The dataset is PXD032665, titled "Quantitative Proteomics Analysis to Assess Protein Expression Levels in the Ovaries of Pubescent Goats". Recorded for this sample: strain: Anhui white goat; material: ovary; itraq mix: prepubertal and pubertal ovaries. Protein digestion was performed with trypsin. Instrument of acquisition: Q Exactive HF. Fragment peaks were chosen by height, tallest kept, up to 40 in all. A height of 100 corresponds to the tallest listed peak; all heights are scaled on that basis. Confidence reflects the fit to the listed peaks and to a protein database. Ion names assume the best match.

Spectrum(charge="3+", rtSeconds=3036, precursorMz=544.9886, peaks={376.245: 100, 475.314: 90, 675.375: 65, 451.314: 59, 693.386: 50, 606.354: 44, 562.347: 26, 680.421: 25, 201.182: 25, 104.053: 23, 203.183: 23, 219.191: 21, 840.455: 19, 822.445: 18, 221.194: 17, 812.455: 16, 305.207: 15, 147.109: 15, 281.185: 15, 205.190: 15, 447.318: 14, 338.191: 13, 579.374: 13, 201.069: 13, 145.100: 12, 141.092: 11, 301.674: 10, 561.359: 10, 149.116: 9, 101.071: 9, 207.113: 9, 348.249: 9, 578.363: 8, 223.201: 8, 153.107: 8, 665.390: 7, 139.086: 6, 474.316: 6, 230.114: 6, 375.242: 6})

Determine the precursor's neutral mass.
1631.944 Da, calculated as (m/z − 1.00728) × 3.

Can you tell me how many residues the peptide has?
9 residues long.

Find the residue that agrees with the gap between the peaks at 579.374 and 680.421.
Subtraction gives 101.047, which matches the residue mass of threonine (T) (101.048).

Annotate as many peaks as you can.
451.314: y1+
579.374: y2+
680.421: y3+
376.245: b1+
475.314: b2+
606.354: b3+
693.386: b4+
840.455: b5+
561.359: y2-H2O+
562.347: y2-NH3+
675.375: b4-H2O+
822.445: b5-H2O+
348.249: a1+
447.318: a2+
578.363: a3+
665.390: a4+
812.455: a5+
230.114: TQ internal
101.071: immonium Q
104.053: immonium M

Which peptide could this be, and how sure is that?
{"[iTRAQ8plex]-AVMSFLTQK[iTRAQ8plex]": 0.99}

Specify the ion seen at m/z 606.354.
Peak at m/z 606.354, assigned b3+: the first 3 residues (AVM), charge 1+.

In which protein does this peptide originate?
Amine oxidase (LOC102168295, A0A452DSW4), residues 70 to 78; the same sequence is also encoded elsewhere (other genes: 4).

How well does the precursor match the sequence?
The mass error is -5.5 ppm, as the calculated m/z is 544.9916.

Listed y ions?
y1, y2 and y3.